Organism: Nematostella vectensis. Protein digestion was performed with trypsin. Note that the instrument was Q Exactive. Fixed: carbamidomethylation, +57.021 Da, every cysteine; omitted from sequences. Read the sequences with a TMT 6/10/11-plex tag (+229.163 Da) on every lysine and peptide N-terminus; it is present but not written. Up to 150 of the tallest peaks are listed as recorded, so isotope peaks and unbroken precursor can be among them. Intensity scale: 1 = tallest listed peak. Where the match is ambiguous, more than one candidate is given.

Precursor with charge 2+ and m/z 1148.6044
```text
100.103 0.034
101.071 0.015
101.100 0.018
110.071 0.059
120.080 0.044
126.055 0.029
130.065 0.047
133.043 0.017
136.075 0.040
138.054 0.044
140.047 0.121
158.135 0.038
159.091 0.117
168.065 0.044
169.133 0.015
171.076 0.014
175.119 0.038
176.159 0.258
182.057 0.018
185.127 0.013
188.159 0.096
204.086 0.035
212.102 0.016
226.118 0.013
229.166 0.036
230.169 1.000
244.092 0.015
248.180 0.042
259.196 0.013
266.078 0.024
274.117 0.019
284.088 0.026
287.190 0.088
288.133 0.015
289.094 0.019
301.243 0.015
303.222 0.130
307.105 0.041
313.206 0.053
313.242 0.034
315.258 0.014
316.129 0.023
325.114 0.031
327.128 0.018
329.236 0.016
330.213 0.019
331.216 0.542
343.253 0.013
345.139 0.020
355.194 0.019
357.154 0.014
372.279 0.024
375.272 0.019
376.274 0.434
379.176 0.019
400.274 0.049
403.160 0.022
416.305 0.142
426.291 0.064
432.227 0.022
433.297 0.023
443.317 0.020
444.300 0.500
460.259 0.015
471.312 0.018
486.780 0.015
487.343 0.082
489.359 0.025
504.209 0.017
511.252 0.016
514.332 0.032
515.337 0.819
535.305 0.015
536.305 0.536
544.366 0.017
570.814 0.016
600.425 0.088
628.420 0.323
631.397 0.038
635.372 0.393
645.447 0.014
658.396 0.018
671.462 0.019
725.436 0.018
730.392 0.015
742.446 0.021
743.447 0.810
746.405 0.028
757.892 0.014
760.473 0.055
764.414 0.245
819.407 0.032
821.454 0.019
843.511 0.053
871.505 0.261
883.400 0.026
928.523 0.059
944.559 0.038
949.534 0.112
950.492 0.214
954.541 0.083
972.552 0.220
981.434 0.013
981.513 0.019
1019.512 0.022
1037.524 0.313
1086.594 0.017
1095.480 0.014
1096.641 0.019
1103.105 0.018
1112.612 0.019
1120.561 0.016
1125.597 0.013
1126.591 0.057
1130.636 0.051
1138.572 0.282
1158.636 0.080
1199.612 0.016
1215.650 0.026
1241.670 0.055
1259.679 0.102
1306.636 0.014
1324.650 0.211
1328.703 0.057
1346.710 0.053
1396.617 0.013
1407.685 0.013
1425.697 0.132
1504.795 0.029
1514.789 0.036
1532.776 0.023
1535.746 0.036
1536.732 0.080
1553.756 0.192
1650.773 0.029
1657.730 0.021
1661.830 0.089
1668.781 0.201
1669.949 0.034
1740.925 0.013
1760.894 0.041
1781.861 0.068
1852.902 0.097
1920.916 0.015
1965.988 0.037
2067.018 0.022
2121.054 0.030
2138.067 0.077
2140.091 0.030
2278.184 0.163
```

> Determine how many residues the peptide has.
Number of residues: 15.

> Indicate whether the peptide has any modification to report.
No, none.

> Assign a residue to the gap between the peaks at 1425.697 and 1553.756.
Observed 128.059, residue mass 128.059, matched to glutamine (Q).

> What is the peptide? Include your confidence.
TIAIDQTWTSWEVCK
Conf.: 99%

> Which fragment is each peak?
y1 at 376.274, y2 at 536.305, y3 at 635.372, y4 at 764.414, y5 at 950.492, y6 at 1037.524, y7 at 1138.572, y8 at 1324.650, y9 at 1425.697, y10 at 1553.756, y11 at 1668.781, y12 at 1781.861, y13 at 1852.902, y14 at 1965.988, b1 at 331.216, b2 at 444.300, b3 at 515.337, b4 at 628.420, b5 at 743.447, b6 at 871.505, b7 at 972.552, b8 at 1158.636, b9 at 1259.679, b10 at 1346.710, b11 at 1532.776, b12 at 1661.830, b13 at 1760.894, b14 at 1920.916, y4-H2O at 746.405, y6-H2O at 1019.512, y7-H2O at 1120.561, y8-H2O at 1306.636, y9-H2O at 1407.685, y10-H2O at 1535.746, y10-NH3 at 1536.732, y11-H2O at 1650.773, b2-H2O at 426.291, b5-H2O at 725.436, b7-H2O at 954.541, b9-H2O at 1241.670, b10-H2O at 1328.703, b11-H2O at 1514.789, a1 at 303.222, a2 at 416.305, a3 at 487.343, a4 at 600.425, a6 at 843.511, a7 at 944.559, a8 at 1130.636, a11 at 1504.795, internal IA at 185.127, internal DQ at 244.092, internal SW at 274.117, internal TW at 288.133, internal WE at 316.129, internal DQT-H2O at 327.128, internal DQT at 345.139, internal SWE at 403.160, internal TSWE at 504.209, immonium Q at 101.071, immonium C(cam) at 133.043, immonium W at 159.091, tag ion at 230.169